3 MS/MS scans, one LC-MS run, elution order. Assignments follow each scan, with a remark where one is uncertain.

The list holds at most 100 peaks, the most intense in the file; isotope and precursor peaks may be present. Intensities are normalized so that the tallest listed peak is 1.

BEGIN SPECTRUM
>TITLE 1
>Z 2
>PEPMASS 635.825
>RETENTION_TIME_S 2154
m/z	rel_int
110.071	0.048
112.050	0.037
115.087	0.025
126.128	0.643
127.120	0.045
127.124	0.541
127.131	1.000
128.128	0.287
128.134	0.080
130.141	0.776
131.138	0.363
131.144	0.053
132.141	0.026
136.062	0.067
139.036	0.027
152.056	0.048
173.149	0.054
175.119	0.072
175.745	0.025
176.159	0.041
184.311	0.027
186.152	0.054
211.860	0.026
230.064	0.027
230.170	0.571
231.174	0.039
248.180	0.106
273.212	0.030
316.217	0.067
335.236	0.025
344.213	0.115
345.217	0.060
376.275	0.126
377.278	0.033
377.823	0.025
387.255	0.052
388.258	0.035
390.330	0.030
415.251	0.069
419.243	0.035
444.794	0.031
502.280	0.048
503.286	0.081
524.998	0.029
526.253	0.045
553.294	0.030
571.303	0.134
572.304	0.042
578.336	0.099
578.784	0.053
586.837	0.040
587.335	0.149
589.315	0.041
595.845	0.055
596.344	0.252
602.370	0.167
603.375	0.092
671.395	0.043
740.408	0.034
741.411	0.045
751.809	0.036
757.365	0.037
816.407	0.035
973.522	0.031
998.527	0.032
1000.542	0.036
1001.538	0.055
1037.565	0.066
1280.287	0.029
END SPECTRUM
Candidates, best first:
1. (tmt)-NASS(ph)PEK(tmt) 0.95
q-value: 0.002
Peak assignments: [(376.275, "y1"), (602.370, "y3"), (344.213, "b1"), (415.251, "b2"), (502.280, "b3"), (671.395, "y4-98"), (571.303, "b4-98"), (316.217, "a1"), (387.255, "a2"), (586.837, "prec-98(2+)"), (230.170, "whole tag"), (126.128, "reporter"), (127.120, "reporter"), (127.124, "reporter"), (127.131, "reporter"), (128.128, "reporter"), (128.134, "reporter"), (130.141, "reporter"), (131.138, "reporter"), (131.144, "reporter"), (132.141, "reporter isotope"), (231.174, "whole tag isotope"), (345.217, "b1 isotope"), (377.278, "y1 isotope"), (572.304, "b4-98 isotope"), (603.375, "y3 isotope")]

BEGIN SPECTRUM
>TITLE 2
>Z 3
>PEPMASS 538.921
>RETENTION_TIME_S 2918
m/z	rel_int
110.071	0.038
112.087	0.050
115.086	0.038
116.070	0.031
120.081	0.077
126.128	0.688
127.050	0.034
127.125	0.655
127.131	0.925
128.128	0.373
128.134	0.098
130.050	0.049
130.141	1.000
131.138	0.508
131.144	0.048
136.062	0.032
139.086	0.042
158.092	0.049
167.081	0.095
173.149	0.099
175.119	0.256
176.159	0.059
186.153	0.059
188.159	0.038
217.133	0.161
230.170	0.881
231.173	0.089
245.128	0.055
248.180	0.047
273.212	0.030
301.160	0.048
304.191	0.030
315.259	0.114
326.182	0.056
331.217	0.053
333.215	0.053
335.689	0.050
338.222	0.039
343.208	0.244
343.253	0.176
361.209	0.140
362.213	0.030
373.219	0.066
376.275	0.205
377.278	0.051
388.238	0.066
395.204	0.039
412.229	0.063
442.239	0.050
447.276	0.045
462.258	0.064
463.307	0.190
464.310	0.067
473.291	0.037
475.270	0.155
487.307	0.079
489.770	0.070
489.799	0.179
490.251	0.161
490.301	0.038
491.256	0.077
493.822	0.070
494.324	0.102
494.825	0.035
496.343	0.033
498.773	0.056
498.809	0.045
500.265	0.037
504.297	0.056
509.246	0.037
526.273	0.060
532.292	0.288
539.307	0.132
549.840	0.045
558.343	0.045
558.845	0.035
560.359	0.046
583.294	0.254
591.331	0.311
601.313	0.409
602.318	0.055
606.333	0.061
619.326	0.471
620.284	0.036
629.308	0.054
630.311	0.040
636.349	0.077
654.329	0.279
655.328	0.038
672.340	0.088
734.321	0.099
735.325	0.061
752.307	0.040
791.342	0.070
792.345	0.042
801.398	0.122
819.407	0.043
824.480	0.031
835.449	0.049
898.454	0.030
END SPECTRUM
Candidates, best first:
1. (tmt)-TGSGSPFAGNS(ph)PAR 0.99
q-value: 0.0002
Peak assignments: [(175.119, "y1"), (343.208, "y3"), (752.307, "y7"), (331.217, "b1"), (388.238, "b2"), (475.270, "b3"), (532.292, "b4"), (619.326, "b5"), (158.092, "y1-17"), (326.182, "y3-17"), (412.229, "y4-98"), (526.273, "y5-98"), (583.294, "y6-98"), (654.329, "y7-98"), (801.398, "y8-98"), (898.454, "y9-98"), (601.313, "b5-18"), (447.276, "a3"), (504.297, "a4"), (591.331, "a5"), (112.087, "immonium R-17"), (120.081, "immonium F"), (230.170, "whole tag"), (126.128, "reporter"), (127.125, "reporter"), (127.131, "reporter"), (128.128, "reporter"), (128.134, "reporter"), (130.141, "reporter"), (131.138, "reporter"), (131.144, "reporter"), (231.173, "whole tag isotope"), (602.318, "b5-18 isotope"), (655.328, "y7-98 isotope")]

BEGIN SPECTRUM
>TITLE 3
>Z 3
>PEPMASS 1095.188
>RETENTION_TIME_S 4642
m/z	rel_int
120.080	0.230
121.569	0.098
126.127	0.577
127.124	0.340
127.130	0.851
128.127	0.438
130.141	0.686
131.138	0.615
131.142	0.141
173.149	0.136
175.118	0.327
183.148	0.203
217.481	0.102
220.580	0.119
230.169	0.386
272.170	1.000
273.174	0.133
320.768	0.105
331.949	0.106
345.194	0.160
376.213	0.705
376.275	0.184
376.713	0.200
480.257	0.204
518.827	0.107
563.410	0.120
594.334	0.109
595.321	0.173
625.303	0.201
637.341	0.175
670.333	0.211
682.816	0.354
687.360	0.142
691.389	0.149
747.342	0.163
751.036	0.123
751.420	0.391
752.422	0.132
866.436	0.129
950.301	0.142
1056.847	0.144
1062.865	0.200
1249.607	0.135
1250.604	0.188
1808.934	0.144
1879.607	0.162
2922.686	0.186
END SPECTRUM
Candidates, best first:
1. (tmt)-GREDVSNFDDEFTSEAPILT(ph)PPREPR 0.80
2. (tmt)-GREDVSNFDDEFTS(ph)EAPILTPPREPR 0.05
Peak assignments for the leading candidate: [(175.118, "y1"), (272.170, "y2"), (751.420, "y6"), (376.213, "y6(2+)"), (687.360, "b4"), (1249.607, "b9"), (625.303, "b9(2+)"), (682.816, "b10(2+)"), (747.342, "b11(2+)"), (637.341, "y5-17"), (670.333, "b4-17"), (480.257, "internal PPRE"), (120.080, "immonium F"), (230.169, "whole tag"), (126.127, "reporter"), (127.124, "reporter"), (127.130, "reporter"), (128.127, "reporter"), (130.141, "reporter"), (131.138, "reporter"), (131.142, "reporter"), (273.174, "y2 isotope"), (376.713, "y6(2+) isotope"), (752.422, "y6 isotope"), (1250.604, "b9 isotope")]

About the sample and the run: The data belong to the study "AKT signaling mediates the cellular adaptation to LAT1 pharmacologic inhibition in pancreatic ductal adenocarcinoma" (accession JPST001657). The sample was taken from Homo sapiens. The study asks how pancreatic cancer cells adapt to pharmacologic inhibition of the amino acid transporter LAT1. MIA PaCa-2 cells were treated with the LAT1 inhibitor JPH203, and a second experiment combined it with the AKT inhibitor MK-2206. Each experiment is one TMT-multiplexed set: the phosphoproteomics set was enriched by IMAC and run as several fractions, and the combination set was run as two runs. Cell lysates digested, labelled with tandem mass tags, phosphopeptides enriched by immobilized metal affinity chromatography (stepwise elution fractions); LC-MS/MS on a Q Exactive with MS2-based TMT quantitation. Digestion protease: trypsin. Data acquired on Q Exactive.